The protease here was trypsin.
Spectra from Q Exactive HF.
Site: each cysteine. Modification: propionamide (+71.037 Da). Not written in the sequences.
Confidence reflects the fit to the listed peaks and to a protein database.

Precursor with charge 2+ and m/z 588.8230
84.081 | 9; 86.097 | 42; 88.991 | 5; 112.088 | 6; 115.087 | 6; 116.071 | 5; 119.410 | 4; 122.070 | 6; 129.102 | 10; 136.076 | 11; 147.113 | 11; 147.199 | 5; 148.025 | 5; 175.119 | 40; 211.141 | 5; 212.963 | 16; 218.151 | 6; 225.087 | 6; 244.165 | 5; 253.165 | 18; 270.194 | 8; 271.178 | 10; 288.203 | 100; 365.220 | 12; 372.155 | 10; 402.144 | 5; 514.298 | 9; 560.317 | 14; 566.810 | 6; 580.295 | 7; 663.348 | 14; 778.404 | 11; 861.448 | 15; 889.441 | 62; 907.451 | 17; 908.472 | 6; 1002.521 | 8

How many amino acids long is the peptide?
Peptide length = 9 residues.

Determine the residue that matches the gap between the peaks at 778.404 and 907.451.
Delta = 129.047; match: glutamate (E) (residue mass 129.043).

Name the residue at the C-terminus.
Arginine, written R.

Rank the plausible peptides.
1. IRETYPELR - 0.99

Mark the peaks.
y1 175.119, y2 288.203, y4 514.298, y6 778.404, y7 907.451, b2 270.194, b5 663.348, b7 889.441, b8 1002.521, y2-NH3 271.178, b2-NH3 253.165, a7 861.448, imm(L/I) 86.097, imm(R-NH3) 112.088, imm(Y) 136.076

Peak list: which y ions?
y1, y2, y4, y6 and y7.